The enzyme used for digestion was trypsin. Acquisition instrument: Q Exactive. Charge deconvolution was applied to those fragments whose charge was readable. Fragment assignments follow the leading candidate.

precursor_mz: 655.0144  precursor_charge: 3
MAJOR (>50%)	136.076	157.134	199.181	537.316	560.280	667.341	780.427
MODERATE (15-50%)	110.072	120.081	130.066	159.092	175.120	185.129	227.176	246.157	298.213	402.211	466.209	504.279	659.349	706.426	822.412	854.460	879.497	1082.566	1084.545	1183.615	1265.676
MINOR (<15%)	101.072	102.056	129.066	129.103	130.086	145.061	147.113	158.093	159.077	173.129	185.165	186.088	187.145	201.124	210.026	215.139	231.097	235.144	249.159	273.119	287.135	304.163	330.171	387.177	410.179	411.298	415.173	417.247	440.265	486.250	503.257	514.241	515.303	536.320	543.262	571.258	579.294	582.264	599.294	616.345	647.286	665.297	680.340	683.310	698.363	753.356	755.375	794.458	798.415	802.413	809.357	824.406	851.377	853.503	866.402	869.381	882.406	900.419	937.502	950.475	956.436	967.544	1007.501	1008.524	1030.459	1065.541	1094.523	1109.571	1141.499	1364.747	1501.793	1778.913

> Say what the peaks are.
ion	m/z
y1	175.120
y2	304.163
y3	417.247
y4	504.279
y5	667.341
y6	780.427
y7	879.497
y11	1265.676
y12	1364.747
y13	1501.793
y16	1778.913
b2	185.129
b6	599.294
b7	698.363
b9	854.460
b11	1084.545
b12	1183.615
y1-NH3	158.093
y2-NH3	287.135
a2	157.134
GGYH internal	415.173
imm E	102.056
imm H	110.072
imm Y	136.076

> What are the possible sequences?
#1 ALGGYHVGVTEVLYSLER: 99%

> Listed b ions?
b2, b6, b7, b9, b11 and b12.

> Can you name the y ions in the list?
y1, y2, y3, y4, y5, y6, y7, y11, y12, y13 and y16.